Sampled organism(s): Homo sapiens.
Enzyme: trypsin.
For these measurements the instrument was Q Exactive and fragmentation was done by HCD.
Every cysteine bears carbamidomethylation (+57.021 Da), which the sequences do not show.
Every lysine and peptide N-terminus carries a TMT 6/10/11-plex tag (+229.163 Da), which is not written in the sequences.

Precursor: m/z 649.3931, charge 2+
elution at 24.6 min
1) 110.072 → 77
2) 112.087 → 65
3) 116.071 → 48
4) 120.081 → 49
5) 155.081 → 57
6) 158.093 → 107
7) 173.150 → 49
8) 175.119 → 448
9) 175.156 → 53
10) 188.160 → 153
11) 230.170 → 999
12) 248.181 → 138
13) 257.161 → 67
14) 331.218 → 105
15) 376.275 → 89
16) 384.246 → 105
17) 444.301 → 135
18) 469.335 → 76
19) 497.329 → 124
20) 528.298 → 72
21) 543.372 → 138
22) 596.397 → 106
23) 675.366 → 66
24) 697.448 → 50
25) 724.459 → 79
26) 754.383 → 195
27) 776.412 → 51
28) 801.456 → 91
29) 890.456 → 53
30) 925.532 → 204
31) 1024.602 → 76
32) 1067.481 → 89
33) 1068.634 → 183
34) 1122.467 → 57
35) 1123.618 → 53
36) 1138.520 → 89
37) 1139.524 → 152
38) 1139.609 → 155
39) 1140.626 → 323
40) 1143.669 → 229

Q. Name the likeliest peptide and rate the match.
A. PGIVQSGGVVR
Confidence: 0.99

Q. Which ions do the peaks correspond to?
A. {"intact tag": 230.170, "y1": 175.119, "b8": 925.532, "b3": 497.329, "y1-NH3": 158.093, "b4": 596.397, "b2": 384.246, "y8": 801.456, "b5": 724.459, "b9": 1024.602, "a3": 469.335, "y2-NH3": 257.161, "imm R-NH3": 112.087}

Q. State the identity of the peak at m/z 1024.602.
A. The ion at m/z 1024.602 is b9, corresponding to the first 9 residues (PGIVQSGGV), charge 1+.

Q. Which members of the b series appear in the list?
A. b2, b3, b4, b5, b8 and b9.

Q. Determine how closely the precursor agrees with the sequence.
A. The m/z should be 649.3931 in theory, so the error is 0.0 ppm.